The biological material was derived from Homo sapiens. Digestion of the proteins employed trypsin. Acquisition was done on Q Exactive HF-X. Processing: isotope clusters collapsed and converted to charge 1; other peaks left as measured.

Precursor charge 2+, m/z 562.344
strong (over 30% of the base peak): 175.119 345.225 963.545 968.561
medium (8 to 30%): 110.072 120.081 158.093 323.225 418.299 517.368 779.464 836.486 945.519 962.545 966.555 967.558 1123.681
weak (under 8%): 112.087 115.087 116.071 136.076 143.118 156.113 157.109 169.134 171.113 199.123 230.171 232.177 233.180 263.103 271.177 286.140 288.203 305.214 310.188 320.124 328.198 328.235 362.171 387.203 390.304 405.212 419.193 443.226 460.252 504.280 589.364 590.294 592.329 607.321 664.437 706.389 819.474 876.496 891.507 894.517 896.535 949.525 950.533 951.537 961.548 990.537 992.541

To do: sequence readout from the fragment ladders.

The precursor ion at m/z 562.344 carries charge 2+, so its neutral mass is 1122.673 Da.

y series from the C-terminal end, starting value H2O + H+ (19.018):
y1 175.119: +156.101 = R
y2 288.203: +113.084 = L/I
y3 345.225: +57.022 = G
y4 460.252: +115.027 = D
y5 607.321: +147.069 = F
y6 706.389: +99.068 = V
MH+ exceeds the last y ion by 417.29, corresponding to L/I with the terminal +304.21

With a proton (1.007) as the starting point, the b ladder from the N-terminus reads:
b1 418.299: +417.292 = L/I with the terminal +304.21
b2 517.368: +99.069 = V
b3 664.437: +147.069 = F
b4 779.464: +115.027 = D
b5 836.486: +57.022 = G
Remainder from the last b ion to MH+ minus water: 269.18 = a gap, perhaps L/I + R

The matched peptide reads (tmtpro)-LVFDGLR and has a calculated mass of 1122.672 Da. These steps cannot tell L from I.

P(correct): 0.98
Annotation:
112.087  immonium R-NH3
120.081  immonium F
143.118  int. GL-CO
157.109  y(1)-H2O+
158.093  y(1)-NH3+
171.113  int. GL
175.119  y(1)+
263.103  int. FD
271.177  y(2)-NH3+
286.140  int. DGL
288.203  y(2)+
305.214  intact tag
320.124  int. FDG
328.198  y(3)-NH3+
345.225  y(3)+
362.171  int. VFD
390.304  a(1)+
418.299  b(1)+
419.193  int. VFDG
443.226  y(4)-NH3+
460.252  y(4)+
517.368  b(2)+
590.294  y(5)-NH3+
607.321  y(5)+
664.437  b(3)+
706.389  y(6)+
779.464  b(4)+
836.486  b(5)+
1123.681  parent+